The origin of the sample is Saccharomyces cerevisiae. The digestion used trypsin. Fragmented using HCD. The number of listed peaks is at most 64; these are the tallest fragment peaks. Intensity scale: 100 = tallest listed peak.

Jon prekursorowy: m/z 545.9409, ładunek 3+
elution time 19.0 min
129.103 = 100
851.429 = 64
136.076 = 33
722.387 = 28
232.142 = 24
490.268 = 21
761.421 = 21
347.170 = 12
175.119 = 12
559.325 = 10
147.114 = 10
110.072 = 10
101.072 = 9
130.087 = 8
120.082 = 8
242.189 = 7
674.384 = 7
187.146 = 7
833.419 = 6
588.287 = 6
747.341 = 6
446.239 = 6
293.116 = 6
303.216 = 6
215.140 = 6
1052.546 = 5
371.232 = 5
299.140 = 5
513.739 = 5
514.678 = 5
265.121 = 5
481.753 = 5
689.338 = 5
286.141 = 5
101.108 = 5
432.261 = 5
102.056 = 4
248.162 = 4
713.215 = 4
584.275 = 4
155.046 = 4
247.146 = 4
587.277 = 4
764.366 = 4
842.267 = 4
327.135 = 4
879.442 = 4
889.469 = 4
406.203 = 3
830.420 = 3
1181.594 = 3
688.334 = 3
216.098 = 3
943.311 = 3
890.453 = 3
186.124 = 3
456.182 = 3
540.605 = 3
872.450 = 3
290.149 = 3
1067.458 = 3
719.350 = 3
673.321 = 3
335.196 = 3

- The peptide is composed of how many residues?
  Length: 12 residues.

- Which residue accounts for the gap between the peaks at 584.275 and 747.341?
  Gap 163.066: tyrosine (Y), residue mass 163.063.

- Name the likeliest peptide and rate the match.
  KYYEYQSELEKR (confidence 0.99)

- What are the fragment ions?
  101.072 is Imm-Q; 101.108 is a1; 102.056 is Imm-E; 136.076 is Imm-Y; 175.119 is y1; 303.216 is y2; 432.261 is y3; 584.275 is b4; 674.384 is y5; 719.350 is a5; 747.341 is b5; 761.421 is y6; 872.450 is y7-17; 889.469 is y7; 1052.546 is y8; 1181.594 is y9

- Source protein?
  Large ribosomal subunit protein mL46 (MRPL17, P36528), residues 47 to 58.

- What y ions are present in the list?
  y1, y2, y3, y5, y6, y7, y8 and y9.

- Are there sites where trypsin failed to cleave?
  The sequence shows 2: after K1 and K11.

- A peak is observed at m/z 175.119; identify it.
  m/z 175.119 is labelled y1, which refers to the last residue (R), charge 1+.